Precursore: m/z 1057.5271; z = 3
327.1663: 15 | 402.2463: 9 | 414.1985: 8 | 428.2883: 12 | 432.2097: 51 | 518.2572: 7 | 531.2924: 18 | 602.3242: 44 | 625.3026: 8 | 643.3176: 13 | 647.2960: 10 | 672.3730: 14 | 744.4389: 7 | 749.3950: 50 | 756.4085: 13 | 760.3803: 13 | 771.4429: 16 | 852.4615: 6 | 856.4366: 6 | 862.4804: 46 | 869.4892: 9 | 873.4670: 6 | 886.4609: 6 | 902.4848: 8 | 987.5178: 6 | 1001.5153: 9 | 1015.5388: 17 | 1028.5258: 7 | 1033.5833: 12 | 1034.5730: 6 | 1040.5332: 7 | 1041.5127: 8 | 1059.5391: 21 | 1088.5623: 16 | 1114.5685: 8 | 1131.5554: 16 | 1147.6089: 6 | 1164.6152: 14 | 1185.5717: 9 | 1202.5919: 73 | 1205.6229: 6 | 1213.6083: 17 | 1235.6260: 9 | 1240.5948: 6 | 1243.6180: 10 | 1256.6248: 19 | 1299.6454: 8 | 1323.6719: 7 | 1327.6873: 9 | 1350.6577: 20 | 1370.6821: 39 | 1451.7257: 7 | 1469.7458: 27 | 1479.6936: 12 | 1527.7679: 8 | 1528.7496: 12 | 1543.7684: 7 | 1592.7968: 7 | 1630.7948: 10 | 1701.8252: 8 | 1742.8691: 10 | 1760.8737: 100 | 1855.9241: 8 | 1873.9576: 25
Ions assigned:
mz,ion
402.2463,y3 +QVR
531.2924,y4 +E
602.3242,y5 +A
749.3950,y6 +F
862.4804,y7 +L
1033.5833,y8 +K(carb)
1164.6152,y9 +M
1327.6873,y10 +Y
1543.7684,y12 +TD
1630.7948,y13 +S
1701.8252,y14 +A
672.3730,b6
771.4429,b7 +V
902.4848,b8 +M
1131.5554,b10 +ND
1202.5919,b11 +A
1299.6454,b12 +P
1370.6821,b13 +A
1469.7458,b14 +V
1185.5717,b11-17
Plausible peptides:
1) VPYIAQVMNDAPAVASTDYMK(carb)LFAEQVR - 90%
Modified residues: carbamylation on K21 | Mass error: +0.6 ppm | Backbone bonds with an ion: 18 of 27 | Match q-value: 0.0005 | Precursor neutral mass: 3169.559 Da | Order not fixed by the main ion series: V1-Q6, N9-D10, T17-D18, Q26-R28

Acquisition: The sample comes from Enterobacter cloacae. Digestion: trypsin. Instrument = Q Exactive Plus. Multiply charged fragments may be listed at their singly charged m/z, since the data were charge-deconvoluted.